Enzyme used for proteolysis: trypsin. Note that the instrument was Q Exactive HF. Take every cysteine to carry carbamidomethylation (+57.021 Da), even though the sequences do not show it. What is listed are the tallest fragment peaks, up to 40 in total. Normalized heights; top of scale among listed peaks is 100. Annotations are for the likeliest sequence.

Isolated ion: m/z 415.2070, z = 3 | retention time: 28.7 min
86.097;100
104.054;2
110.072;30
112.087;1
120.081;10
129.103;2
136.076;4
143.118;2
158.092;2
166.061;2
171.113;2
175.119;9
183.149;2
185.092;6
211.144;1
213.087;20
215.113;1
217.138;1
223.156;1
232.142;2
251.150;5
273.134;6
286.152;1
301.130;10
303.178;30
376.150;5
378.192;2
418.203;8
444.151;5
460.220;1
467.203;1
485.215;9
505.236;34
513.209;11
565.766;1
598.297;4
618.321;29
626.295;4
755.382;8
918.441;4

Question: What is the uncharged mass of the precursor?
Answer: That works out to 1242.599 Da: (m/z − 1.00728) × 3.

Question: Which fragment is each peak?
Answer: y(1) 175.119, y(2) 232.142, y(3) 303.178, y(4) 418.203, y(5) 505.236, y(6) 618.321, y(7) 755.382, y(7)^2 378.192, y(8) 918.441, y(10)^2 565.766, b(2) 211.144, b(5) 626.295, y(1)-NH3 158.092, y(2)-NH3 215.113, y(3)-NH3 286.152, a(2) 183.149, a(5) 598.297, PD-CO internal 185.092, PD internal 213.087, HL-CO internal 223.156, HL internal 251.150, YH-CO internal 273.134, YH internal 301.130, PDY internal 376.150, PDYH internal 513.209, Imm-L/I 86.097, Imm-H 110.072, Imm-R-NH3 112.087, Imm-Y 136.076

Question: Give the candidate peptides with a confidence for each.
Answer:
- LPDYHLSDAGR | high, 99%

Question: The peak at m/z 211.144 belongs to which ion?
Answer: The ion observed at m/z 211.144 is b(2). It represents the first 2 residues (LP), charge 1+.

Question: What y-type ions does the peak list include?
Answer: y1, y2, y3, y4, y5, y6, y7, y8 and y10.

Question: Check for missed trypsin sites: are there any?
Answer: There are none.

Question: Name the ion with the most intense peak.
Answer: What appears at m/z 86.097 is Imm-L/I, namely the immonium ion of leucine or isoleucine.